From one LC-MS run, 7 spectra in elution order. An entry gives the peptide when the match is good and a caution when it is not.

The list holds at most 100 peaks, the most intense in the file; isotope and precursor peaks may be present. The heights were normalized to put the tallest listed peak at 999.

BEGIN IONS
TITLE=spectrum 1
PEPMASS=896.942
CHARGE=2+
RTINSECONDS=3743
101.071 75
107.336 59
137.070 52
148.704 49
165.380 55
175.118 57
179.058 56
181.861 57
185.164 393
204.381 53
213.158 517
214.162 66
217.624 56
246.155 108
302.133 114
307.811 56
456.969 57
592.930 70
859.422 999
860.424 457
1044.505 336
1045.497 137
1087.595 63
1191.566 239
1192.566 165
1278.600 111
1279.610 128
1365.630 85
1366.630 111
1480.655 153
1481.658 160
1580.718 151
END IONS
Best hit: VLVDSSFGQPTTQGEAR isolated at M+1
Estimated probability: 90%
Molecular formula: C76H122N22O28
Theoretical neutral mass: 1790.8799 Da
From protein: Cleavage and polyadenylation specificity factor subunit 1 (CPSF1, Q10570)
Measured neutral mass: 1791.869 Da (M+1 peak)
Fragment assignments: imm Q (101.07) | y1 (175.12) | a2 (185.16) | b2 (213.16) | b2 iso1 (214.16) | y2 (246.16) | int. VDS (302.13) | y8 (859.42) | y8 iso1 (860.42) | y10 (1044.51) | y10 iso1 (1045.50) | y11 (1191.57) | y11 iso1 (1192.57) | y12 (1278.60) | y12 iso1 (1279.61) | y13 (1365.63) | y13 iso1 (1366.63) | y14 (1480.66) | y14 iso1 (1481.66)

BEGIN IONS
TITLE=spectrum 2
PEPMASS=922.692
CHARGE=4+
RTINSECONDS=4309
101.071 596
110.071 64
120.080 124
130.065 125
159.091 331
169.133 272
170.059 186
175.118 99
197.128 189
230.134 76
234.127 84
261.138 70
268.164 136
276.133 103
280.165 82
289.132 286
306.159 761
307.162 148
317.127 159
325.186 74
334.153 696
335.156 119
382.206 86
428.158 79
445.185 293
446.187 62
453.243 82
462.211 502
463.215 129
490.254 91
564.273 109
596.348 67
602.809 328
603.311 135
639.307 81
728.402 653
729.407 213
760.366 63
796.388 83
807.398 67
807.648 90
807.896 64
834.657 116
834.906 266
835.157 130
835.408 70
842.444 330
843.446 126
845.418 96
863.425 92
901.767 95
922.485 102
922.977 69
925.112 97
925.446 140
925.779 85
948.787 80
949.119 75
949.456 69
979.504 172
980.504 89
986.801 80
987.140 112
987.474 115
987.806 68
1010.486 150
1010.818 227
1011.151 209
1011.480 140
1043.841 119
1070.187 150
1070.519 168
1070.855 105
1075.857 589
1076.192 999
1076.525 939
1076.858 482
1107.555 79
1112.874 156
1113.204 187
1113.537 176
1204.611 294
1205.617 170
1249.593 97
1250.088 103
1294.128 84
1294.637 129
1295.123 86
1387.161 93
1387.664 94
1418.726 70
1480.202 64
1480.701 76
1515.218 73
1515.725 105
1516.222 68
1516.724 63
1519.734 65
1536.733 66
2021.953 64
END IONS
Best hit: WFQPVANAADAEAVRGAQDVAGGSNPGAHNPSANLAR isolated at M+1
Estimated probability: 85%
Molecular formula: C157H240N52O52
Theoretical neutral mass: 3685.7734 Da
From protein: Insulin receptor substrate 4 (IRS4, O14654)
Measured neutral mass: 3686.739 Da (M+1 peak)
Fragment assignments: imm Q (101.07) | imm H (110.07) | imm F (120.08) | imm W (159.09) | int. PV-CO (169.13) | y1 (175.12) | int. PV (197.13) | int. PVA (268.16) | int. FQ (276.13) | a2 (306.16) | a2 iso1 (307.16) | int. QPV (325.19) | b2 (334.15) | b2 iso1 (335.16) | int. PVAN (382.21) | b3-NH3 (445.19) | b3-NH3 iso1 (446.19) | int. PVANA (453.24) | b3 (462.21) | b3 iso1 (463.22) | y9++ (490.25) | y12++ (602.81) | y12++ iso1 (603.31) | y7 (728.40) | y7 iso1 (729.41) | y16++ (760.37) | y8 (842.44) | y8 iso1 (843.45) | y18++ (845.42) | y29+++ (925.11) | y29+++ iso1 (925.45) | y29+++ iso2 (925.78) | y30+++ (948.79) | y30+++ iso1 (949.12) | y30+++ iso2 (949.46) | y9 (979.50) | y9 iso1 (980.50) | y31+++ (986.80) | y31+++ iso1 (987.14) | y31+++ iso2 (987.47) | y31+++ iso3 (987.81) | y32+++ (1010.49) | y32+++ iso1 (1010.82) | y32+++ iso2 (1011.15) | y32+++ iso3 (1011.48) | y34+++ (1075.86) | y34+++ iso1 (1076.19) | y34+++ iso2 (1076.53) | y34+++ iso3 (1076.86) | y11 (1107.56) | y12 (1204.61) | y12 iso1 (1205.62) | y27++ (1294.13) | y27++ iso1 (1294.64) | y27++ iso2 (1295.12) | y29++ (1387.16) | y29++ iso1 (1387.66) | y32++ (1515.22) | y32++ iso1 (1515.73) | y32++ iso2 (1516.22) | y32++ iso3 (1516.72) | y16 (1519.73)

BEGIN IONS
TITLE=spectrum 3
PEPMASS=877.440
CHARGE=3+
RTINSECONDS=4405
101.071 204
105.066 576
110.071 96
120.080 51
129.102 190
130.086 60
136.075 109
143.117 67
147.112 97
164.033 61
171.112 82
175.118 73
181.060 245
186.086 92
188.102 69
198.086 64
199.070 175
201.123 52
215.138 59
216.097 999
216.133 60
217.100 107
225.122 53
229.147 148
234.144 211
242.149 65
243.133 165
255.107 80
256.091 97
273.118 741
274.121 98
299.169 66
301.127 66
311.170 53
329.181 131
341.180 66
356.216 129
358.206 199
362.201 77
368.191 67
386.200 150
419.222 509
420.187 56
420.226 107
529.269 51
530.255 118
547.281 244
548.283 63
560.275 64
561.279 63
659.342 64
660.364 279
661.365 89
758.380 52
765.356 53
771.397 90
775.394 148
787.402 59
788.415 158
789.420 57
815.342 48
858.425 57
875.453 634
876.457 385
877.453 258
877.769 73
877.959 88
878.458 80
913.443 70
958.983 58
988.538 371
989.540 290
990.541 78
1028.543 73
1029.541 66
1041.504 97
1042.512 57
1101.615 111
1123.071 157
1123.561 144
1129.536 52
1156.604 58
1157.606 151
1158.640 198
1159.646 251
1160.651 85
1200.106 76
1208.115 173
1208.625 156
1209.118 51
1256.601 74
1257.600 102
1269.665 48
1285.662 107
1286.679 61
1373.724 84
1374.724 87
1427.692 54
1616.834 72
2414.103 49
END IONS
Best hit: SQGLSQLYHN(+0.98)QSQGLLSQLQGQSK
Estimated probability: 45%
Next best: SQGLSQLYHNQSQ(+0.98)GLLSQLQGQSK (35%); SQGLSQLYHNQ(+0.98)SQGLLSQLQGQSK (10%)
From protein: Eukaryotic translation initiation factor 4 gamma 2 (EIF4G2, P78344)
Measured neutral mass: 2629.298 Da
Fragment assignments (top candidate): imm Q (101.07) | imm H (110.07) | y1-H2O (129.10) | y1-NH3 (130.09) | imm Y (136.08) | int. GL-CO (143.12) | y1 (147.11) | int. GL (171.11) | int. QG (186.09) | a2 (188.10) | b2-H2O (198.09) | b2-NH3 (199.07) | int. LS (201.12) | b2 (216.10) | y2-H2O (216.13) | b2 iso1 (217.10) | y2 (234.14) | int. QL (242.15) | b3-H2O (255.11) | b3-NH3 (256.09) | b3 (273.12) | b3 iso1 (274.12) | int. QGL (299.17) | int. YH (301.13) | int. LSQ-H2O (311.17) | int. LSQ (329.18) | a4 (358.21) | y3 (362.20) | b4-H2O (368.19) | b4 (386.20) | y4 (419.22) | y4 iso1 (420.23) | y5-H2O (529.27) | y5-NH3 (530.26) | y5 (547.28) | y5 iso1 (548.28) | y6 (660.36) | y6 iso1 (661.37) | b14++ (765.36) | y7-NH3 (771.40) | y7 (788.42) | y7 iso1 (789.42) | y8-NH3 (858.43) | y8 (875.45) | y8 iso1 (876.46) | y8 iso2 (877.45) | y8 iso3 (878.46) | b17-NH3++ (913.44) | y17++ (958.98) | y9 (988.54) | y9 iso1 (989.54) | y9 iso2 (990.54) | y10 (1101.62) | y20++ (1123.07) | y20++ iso1 (1123.56) | b10 (1129.54) | y11 (1158.64) | y11 iso1 (1159.65) | y11 iso2 (1160.65) | y22++ (1208.12) | y22++ iso1 (1208.63) | y22++ iso2 (1209.12) | b11 (1257.60) | y12-NH3 (1269.67) | y13 (1373.72) | y13 iso1 (1374.72) | y15 (1616.83)

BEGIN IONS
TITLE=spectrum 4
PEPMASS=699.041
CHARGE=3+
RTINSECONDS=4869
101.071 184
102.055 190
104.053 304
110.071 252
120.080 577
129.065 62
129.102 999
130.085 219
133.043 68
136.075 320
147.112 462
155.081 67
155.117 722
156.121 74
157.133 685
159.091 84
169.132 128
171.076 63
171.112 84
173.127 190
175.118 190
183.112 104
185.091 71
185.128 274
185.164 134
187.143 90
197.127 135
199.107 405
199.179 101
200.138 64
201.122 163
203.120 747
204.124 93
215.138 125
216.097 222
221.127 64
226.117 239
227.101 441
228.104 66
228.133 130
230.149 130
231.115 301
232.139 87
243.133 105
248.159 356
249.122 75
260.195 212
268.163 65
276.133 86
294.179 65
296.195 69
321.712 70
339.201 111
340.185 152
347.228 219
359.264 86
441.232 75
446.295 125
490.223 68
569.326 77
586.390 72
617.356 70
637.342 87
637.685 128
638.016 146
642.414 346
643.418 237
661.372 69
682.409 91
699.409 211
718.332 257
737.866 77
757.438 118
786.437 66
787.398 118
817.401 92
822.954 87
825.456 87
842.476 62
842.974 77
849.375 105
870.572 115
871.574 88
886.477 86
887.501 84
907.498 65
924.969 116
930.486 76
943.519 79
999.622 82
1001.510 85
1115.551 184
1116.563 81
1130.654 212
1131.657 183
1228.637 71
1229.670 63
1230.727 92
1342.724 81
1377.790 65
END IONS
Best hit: VMNTGSQFVMEGVKNLVLK isolated at M+1
Estimated probability: 90%
Molecular formula: C92H156N24O27S2
Theoretical neutral mass: 2093.1013 Da
From protein: Sec1 family domain-containing protein 1 (SCFD1, Q8WVM8)
Measured neutral mass: 2094.101 Da (M+1 peak)
Fragment assignments: imm Q (101.07) | imm E (102.06) | imm M (104.05) | imm F (120.08) | y1-H2O (129.10) | y1-NH3 (130.09) | y1 (147.11) | a2 (203.12) | a2 iso1 (204.12) | b2 (231.12) | y2 (260.20) | y3 (359.26) | y5 (586.39) | y8 (870.57) | y8 iso1 (871.57) | y9 (999.62) | y10 (1130.65) | y10 iso1 (1131.66)

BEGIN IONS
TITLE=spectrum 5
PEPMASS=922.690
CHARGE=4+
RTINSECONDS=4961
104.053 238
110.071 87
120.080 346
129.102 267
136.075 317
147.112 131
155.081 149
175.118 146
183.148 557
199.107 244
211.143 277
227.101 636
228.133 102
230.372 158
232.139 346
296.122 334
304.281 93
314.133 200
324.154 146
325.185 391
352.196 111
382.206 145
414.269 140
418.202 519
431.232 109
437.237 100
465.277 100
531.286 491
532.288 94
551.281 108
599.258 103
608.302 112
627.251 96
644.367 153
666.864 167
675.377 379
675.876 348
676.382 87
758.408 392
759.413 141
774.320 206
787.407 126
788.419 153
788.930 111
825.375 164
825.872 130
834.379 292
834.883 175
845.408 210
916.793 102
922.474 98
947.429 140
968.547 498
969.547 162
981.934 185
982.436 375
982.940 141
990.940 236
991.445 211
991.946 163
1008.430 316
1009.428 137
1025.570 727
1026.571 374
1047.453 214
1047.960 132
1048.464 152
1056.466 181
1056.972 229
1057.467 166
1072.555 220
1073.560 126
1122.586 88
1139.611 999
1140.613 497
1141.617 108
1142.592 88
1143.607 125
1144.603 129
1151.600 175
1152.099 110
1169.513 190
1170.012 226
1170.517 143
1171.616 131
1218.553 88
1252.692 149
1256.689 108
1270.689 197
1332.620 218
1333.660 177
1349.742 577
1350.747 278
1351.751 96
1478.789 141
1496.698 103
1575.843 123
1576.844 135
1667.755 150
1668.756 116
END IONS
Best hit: MTEQHFPHPIQSFSPESMPEPLNGPINILGEGR isolated at M+1
Estimated probability: 90%
Molecular formula: C163H248N44O50S2
Theoretical neutral mass: 3685.7657 Da
From protein: Phosphoribosylformylglycinamidine synthase (PFAS, O15067)
Measured neutral mass: 3686.731 Da (M+1 peak)
Fragment assignments: imm M (104.05) | imm H (110.07) | imm F (120.08) | int. GP (155.08) | y1 (175.12) | int. PI-CO (183.15) | int. PE-CO (199.11) | int. PI (211.14) | int. PE (227.10) | int. LN (228.13) | y2 (232.14) | b5++ (314.13) | int. PEP (324.15) | int. PLN (325.19) | int. PLNG (382.21) | y4 (418.20) | int. PEPL (437.24) | y5 (531.29) | y5 iso1 (532.29) | int. PEPLN (551.28) | a5 (599.26) | int. PEPLNG (608.30) | b5 (627.25) | y6 (644.37) | y13-NH3++ (666.86) | y13++ (675.38) | y13++ iso1 (675.88) | y13++ iso2 (676.38) | y7 (758.41) | y7 iso1 (759.41) | b6 (774.32) | y15++ (788.42) | y15++ iso1 (788.93) | b14-H2O++ (825.38) | b14-H2O++ iso1 (825.87) | b14++ (834.38) | b14++ iso1 (834.88) | b16++ (947.43) | y9 (968.55) | y9 iso1 (969.55) | b17-H2O++ (981.93) | b17-NH3++ (982.44) | b17-NH3++ iso1 (982.94) | b17++ (990.94) | b17++ iso1 (991.45) | b17++ iso2 (991.95) | b8 (1008.43) | b8 iso1 (1009.43) | y10 (1025.57) | y10 iso1 (1026.57) | b18-H2O++ (1047.45) | b18-H2O++ iso1 (1047.96) | b18-H2O++ iso2 (1048.46) | b18++ (1056.47) | b18++ iso1 (1056.97) | b18++ iso2 (1057.47) | y11-NH3 (1122.59) | y11 (1139.61) | y11 iso1 (1140.61) | y11 iso2 (1141.62) | b20++ (1169.51) | b20++ iso1 (1170.01) | b20++ iso2 (1170.52) | b10 (1218.55) | y12 (1252.69) | y13 (1349.74) | y13 iso1 (1350.75) | y13 iso2 (1351.75) | y14 (1478.79) | y15 (1575.84) | y15 iso1 (1576.84) | b14 (1667.76) | b14 iso1 (1668.76)

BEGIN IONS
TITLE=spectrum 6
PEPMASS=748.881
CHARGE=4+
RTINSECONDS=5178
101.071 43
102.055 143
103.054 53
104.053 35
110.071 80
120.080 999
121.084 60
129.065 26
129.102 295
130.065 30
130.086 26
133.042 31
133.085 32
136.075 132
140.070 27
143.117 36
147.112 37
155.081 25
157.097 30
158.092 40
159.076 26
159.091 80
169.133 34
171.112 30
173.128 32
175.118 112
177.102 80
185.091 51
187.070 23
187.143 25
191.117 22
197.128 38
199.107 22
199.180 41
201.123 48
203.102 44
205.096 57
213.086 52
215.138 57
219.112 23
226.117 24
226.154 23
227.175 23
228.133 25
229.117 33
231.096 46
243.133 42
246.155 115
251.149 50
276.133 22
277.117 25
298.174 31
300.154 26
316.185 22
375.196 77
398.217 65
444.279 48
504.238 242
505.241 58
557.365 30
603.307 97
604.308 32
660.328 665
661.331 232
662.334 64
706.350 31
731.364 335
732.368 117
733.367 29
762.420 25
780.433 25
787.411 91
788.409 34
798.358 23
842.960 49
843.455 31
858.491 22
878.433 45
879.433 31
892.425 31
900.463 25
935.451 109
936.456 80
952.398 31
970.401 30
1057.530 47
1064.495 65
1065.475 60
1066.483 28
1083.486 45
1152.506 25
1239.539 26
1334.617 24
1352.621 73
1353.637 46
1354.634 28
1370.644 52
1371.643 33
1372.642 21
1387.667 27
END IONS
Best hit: ETTESLHGDISSLKTTLLEGFAGVEEAR isolated at M+2
Estimated probability: 99%
Molecular formula: C128H208N34O48
Theoretical neutral mass: 2989.4880 Da
From protein: Nuclear pore complex protein Nup214 (NUP214, P35658)
Measured neutral mass: 2991.495 Da (M+2 peak)
Fragment assignments: int. AG-CO (101.07) | a1 (102.06) | imm H (110.07) | imm F (120.08) | imm F iso1 (121.08) | int. AG (129.07) | int. GV-CO (129.10) | int. GV (157.10) | y1-NH3 (158.09) | int. EG-CO (159.08) | int. SL-CO (173.13) | y1 (175.12) | int. GF-CO (177.10) | int. EG (187.07) | int. TL-CO (187.14) | int. FA-CO (191.12) | int. TL-H2O (197.13) | int. LL-CO (199.18) | int. SL (201.12) | a2 (203.10) | int. GF (205.10) | b2-H2O (213.09) | int. TL (215.14) | int. FA (219.11) | int. LL (227.18) | int. AGV (228.13) | int. DI (229.12) | b2 (231.10) | int. LE (243.13) | y2 (246.16) | int. LH (251.15) | int. GFA (276.13) | int. TTL-H2O (298.17) | int. LEG (300.15) | int. TTL (316.19) | y3 (375.20) | int. LKTT (444.28) | y4 (504.24) | y4 iso1 (505.24) | y5 (603.31) | y5 iso1 (604.31) | y6 (660.33) | y6 iso1 (661.33) | y6 iso2 (662.33) | y7 (731.36) | y7 iso1 (732.37) | y7 iso2 (733.37) | b7 (798.36) | y8 (878.43) | y8 iso1 (879.43) | y9 (935.45) | y9 iso1 (936.46) | b9-H2O (952.40) | b9 (970.40) | y10 (1064.50) | b10-H2O (1065.48) | b10-H2O iso1 (1066.48) | b10 (1083.49) | b11-H2O (1152.51) | b12-H2O (1239.54) | b13-H2O (1352.62) | b13-H2O iso1 (1353.64) | b13-H2O iso2 (1354.63) | b13 (1370.64) | b13 iso1 (1371.64) | b13 iso2 (1372.64)

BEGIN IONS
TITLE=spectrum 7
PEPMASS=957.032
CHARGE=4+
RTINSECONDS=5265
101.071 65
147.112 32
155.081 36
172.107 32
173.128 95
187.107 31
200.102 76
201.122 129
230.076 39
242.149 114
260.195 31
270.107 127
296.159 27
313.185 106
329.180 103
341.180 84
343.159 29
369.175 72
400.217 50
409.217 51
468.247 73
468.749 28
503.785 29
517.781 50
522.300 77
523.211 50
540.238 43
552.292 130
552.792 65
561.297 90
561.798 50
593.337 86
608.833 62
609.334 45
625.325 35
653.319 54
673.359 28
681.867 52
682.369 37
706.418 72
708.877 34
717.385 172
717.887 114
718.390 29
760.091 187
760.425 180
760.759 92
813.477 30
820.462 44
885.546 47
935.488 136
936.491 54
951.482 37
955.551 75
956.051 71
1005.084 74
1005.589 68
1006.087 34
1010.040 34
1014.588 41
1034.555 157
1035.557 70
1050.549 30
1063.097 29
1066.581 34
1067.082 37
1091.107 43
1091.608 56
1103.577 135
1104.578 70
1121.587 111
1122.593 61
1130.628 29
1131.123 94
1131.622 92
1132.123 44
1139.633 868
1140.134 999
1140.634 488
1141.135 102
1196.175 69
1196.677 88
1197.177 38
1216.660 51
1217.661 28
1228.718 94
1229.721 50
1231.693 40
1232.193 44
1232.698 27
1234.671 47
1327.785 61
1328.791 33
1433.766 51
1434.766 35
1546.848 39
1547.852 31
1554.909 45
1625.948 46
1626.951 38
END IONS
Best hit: SLAHLALNDVSLQALPGDVGNLANLVTLELRENLLK isolated at M+1
Estimated probability: 99%
Molecular formula: C169H287N47O53
Theoretical neutral mass: 3823.1207 Da
From protein: Protein scribble homolog (SCRIB, Q14160)
Measured neutral mass: 3824.099 Da (M+1 peak)
Fragment assignments: imm Q (101.07) | y1 (147.11) | int. PG (155.08) | int. QA-CO (172.11) | a2 (173.13) | int. VS (187.11) | int. QA (200.10) | b2 (201.12) | int. ND (230.08) | int. LQ (242.15) | y2 (260.20) | int. PGD (270.11) | int. LQA (313.19) | int. SLQ (329.18) | int. LND (343.16) | int. PGDV (369.18) | int. SLQA (400.22) | b4 (409.22) | b9++ (468.25) | b9++ iso1 (468.75) | b10++ (517.78) | b5 (522.30) | int. PGDVGN (540.24) | b11-H2O++ (552.29) | b11-H2O++ iso1 (552.79) | b11++ (561.30) | b11++ iso1 (561.80) | b6 (593.34) | b12-H2O++ (608.83) | b12-H2O++ iso1 (609.33) | b13-NH3++ (673.36) | b13++ (681.87) | b13++ iso1 (682.37) | b7 (706.42) | b14-NH3++ (708.88) | b14++ (717.39) | b14++ iso1 (717.89) | b14++ iso2 (718.39) | y21+++ (760.09) | y21+++ iso1 (760.43) | y21+++ iso2 (760.76) | y14++ (813.48) | b8 (820.46) | y7 (885.55) | b9 (935.49) | b9 iso1 (936.49) | y18++ (1005.08) | y18++ iso1 (1005.59) | y18++ iso2 (1006.09) | y8 (1014.59) | b10 (1034.56) | b10 iso1 (1035.56) | y20++ (1091.11) | y20++ iso1 (1091.61) | b11-H2O (1103.58) | b11-H2O iso1 (1104.58) | b11 (1121.59) | b11 iso1 (1122.59) | y21-H2O++ (1130.63) | y21-NH3++ (1131.12) | y21-NH3++ iso1 (1131.62) | y21-NH3++ iso2 (1132.12) | y21++ (1139.63) | y21++ iso1 (1140.13) | y21++ iso2 (1140.63) | y21++ iso3 (1141.14) | y22++ (1196.18) | y22++ iso1 (1196.68) | y22++ iso2 (1197.18) | b12-H2O (1216.66) | b12-H2O iso1 (1217.66) | y10 (1228.72) | y10 iso1 (1229.72) | y23++ (1231.69) | y23++ iso1 (1232.19) | y23++ iso2 (1232.70) | b12 (1234.67) | y11 (1327.79) | y11 iso1 (1328.79) | b14 (1433.77) | b14 iso1 (1434.77) | b15 (1546.85) | b15 iso1 (1547.85) | y13 (1554.91) | y14 (1625.95) | y14 iso1 (1626.95)

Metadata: Sample origin: Homo sapiens. Conditions of this sample: strain: HEK293T; material: cells, streptavidin pull-down of biotinylated proteins; treatment: biotin; dose: 500 µM biotin; time: 3 h biotin labelling; medium: DMEM with 10% fetal bovine serum. Digestion: trypsin. Note that the data were acquired on LTQ Orbitrap Velos with HCD fragmentation.